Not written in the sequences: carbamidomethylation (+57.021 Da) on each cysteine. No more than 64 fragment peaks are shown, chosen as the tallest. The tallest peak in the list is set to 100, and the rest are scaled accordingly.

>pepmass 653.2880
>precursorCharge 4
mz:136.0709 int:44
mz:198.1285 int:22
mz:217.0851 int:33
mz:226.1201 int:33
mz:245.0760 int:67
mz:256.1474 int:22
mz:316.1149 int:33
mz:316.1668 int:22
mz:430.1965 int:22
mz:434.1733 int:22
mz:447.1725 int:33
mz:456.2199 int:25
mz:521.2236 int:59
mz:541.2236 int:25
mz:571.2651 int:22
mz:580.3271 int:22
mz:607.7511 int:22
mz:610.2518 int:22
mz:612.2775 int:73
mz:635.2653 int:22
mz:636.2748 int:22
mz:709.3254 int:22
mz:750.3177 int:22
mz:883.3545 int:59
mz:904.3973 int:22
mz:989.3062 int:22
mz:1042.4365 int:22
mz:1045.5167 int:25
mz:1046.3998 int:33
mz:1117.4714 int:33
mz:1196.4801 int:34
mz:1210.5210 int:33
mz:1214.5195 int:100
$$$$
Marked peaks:
- a2, 217.0851
- int PQ, 226.1201
- b2, 245.0760
- b3, 316.1149
- y5, 521.2236
- b5, 541.2236
- y11++, 607.7511
- b7, 709.3254
- y7-H2O, 750.3177
- y8, 883.3545
- y9, 1046.3998
- y11-H2O, 1196.4801
- y11, 1214.5195
Call: DEAPQAPWEGTTIPAYDGW[Trp->Kynurenin]SDDGK - tentative, 40%
Measured neutral mass: 2609.123 Da

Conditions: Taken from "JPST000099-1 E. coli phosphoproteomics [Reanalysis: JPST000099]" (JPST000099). Taxon: Escherichia coli. The sample: extract: phosphopeptide enrichment. The proteins had been digested by trypsin. Instrument = TripleTOF 5600.